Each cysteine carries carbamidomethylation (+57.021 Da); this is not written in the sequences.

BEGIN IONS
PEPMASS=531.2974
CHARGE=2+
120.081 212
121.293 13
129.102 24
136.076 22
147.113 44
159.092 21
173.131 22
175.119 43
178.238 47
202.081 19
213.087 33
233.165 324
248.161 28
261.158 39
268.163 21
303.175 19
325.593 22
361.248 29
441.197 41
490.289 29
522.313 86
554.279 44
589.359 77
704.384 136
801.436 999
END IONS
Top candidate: LFPDVELTK
Estimated confidence: confident, 99%
Chemical formula: C50H80N10O15; Mass error: -0.2 ppm; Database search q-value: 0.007; From protein: RalA-binding protein 1 isoform X1 (LOC113499180, A0A7E5W403); Precursor neutral mass: 1060.580 Da
Matched peaks: imm(F) (120.081), y1-H2O (129.102), y1 (147.113), int(PD) (213.087), a2 (233.165), y2 (248.161), b2 (261.158), y3 (361.248), int(PDVE) (441.197), y4 (490.289), int(PDVEL) (554.279), y5 (589.359), y6 (704.384), y7 (801.436)

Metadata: Species in the dataset: Spodoptera frugiperda and Trichoplusia ni. Conditions of this sample: strain: High Five; material: cells; extract: tryptic peptides, high pH reversed-phase prefractionated; method: MaxQuant Andromeda peak list, HCD FTMS. Peptides were generated by digestion with trypsin. Peaks come from MaxQuant's processed lists, in which most multiply charged fragments are given as 1+.